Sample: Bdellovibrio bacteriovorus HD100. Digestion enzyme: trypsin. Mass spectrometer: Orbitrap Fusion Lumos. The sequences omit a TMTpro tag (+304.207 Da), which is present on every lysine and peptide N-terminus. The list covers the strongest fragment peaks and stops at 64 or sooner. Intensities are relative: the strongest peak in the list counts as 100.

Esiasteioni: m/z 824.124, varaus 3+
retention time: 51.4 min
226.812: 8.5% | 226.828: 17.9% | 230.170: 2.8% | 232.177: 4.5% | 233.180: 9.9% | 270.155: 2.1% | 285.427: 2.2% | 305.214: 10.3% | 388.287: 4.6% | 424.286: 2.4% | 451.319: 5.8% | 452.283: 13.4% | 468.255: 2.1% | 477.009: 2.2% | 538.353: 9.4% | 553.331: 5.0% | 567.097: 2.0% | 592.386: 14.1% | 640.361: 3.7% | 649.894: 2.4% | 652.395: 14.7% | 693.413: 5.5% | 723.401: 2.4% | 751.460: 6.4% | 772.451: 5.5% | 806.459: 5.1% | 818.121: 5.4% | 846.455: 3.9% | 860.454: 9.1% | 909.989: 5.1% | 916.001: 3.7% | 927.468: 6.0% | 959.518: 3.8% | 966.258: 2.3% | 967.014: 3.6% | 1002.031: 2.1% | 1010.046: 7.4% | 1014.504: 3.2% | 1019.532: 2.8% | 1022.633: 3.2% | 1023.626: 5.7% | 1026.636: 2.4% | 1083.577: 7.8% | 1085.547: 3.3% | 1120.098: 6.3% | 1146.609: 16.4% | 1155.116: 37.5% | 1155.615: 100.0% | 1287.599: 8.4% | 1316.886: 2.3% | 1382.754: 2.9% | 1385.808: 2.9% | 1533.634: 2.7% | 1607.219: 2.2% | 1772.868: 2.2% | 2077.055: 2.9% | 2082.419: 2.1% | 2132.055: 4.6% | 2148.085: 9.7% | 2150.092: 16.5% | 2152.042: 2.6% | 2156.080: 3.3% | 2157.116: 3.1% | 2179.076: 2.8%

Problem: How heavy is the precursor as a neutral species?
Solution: The m/z less the proton mass (1.00728), all multiplied by 3, is 2469.350 Da.

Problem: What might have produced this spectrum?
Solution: FTSTGESASDKVNSK (confident, 99%)

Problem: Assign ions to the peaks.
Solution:
- 652.395: y3
- 592.386: y5++
- 452.283: b1
- 305.214: tag ion
- 538.353: y2
- 860.454: b11++
- 1287.599: b10
- 1010.046: y14++
- 751.460: y4
- 927.468: b6
- 451.319: y1
- 693.413: y7++
- 772.451: y9++
- 818.121: precursor-H2O+++
- 909.989: b12++
- 553.331: b2
- 959.518: y13++
- 916.001: y12++
- 640.361: b3
- 967.014: b13++
- 1085.547: b8
- 1014.504: b7
- 1385.808: y7
- 424.286: a1
- 649.894: y6++
- 723.401: b4-H2O

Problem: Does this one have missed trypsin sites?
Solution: No cut occurred after K11, so the count is 1.

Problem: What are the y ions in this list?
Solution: y1, y2, y3, y4, y5, y6, y7, y9, y12, y13 and y14.

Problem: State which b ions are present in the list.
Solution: b1, b2, b3, b6, b7, b8, b10, b11, b12 and b13.